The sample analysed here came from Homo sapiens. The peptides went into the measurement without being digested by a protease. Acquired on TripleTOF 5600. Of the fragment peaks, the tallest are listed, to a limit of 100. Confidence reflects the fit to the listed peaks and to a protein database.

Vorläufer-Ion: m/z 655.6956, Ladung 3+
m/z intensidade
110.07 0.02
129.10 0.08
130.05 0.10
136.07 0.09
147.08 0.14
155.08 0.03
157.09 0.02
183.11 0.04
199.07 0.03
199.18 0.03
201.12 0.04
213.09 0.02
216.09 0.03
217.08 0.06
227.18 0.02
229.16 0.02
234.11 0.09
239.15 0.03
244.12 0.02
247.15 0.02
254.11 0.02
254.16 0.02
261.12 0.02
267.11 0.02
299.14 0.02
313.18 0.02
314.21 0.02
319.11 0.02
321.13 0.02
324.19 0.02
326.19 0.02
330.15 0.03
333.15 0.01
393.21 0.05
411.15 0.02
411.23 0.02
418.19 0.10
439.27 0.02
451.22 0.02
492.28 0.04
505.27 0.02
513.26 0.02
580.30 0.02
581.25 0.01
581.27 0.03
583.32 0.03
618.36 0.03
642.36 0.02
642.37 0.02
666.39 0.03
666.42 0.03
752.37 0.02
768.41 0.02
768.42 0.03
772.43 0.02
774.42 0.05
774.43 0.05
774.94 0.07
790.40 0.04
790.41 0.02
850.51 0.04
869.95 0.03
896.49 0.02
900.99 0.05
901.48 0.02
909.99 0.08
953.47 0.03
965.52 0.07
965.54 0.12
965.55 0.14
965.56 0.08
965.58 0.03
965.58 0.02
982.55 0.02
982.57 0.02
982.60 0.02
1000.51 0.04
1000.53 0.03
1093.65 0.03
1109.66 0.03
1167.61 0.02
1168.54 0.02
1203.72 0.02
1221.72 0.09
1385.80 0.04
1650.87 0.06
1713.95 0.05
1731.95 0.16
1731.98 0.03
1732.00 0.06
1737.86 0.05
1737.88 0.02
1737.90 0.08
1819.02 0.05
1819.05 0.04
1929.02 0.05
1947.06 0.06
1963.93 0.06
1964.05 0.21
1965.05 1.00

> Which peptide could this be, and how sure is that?
1) [Gln->pyro-Glu]-QVLSVRIADKKYYPSSQ (99%)

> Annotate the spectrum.
147.08  y1
234.11  y2
321.13  y3
418.19  y4
581.25  y5
1000.51  y8
324.19  b3
411.23  b4
666.39  b6
850.51  b8
965.54  b9
1093.65  b10
1221.72  b11
774.43  b13^2
1731.95  b15
1819.02  b16
909.99  b16^2
130.05  y1-NH3
217.08  y2-NH3
1168.54  y10-H2O
1737.90  y15-NH3
393.21  b4-H2O
492.28  b5-H2O
1203.72  b11-H2O
1713.95  b15-H2O
900.99  b16-H2O^2
901.48  b16-NH3^2
183.11  a2
1965.05  prec
583.32  internal KKYY
136.07  immonium Y
774.94  b13^2+i

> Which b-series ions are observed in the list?
b3, b4, b6, b8, b9, b10, b11, b13, b15 and b16.

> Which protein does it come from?
Bone marrow stromal antigen 2 (BST2, Q10589), residues 142 to 158.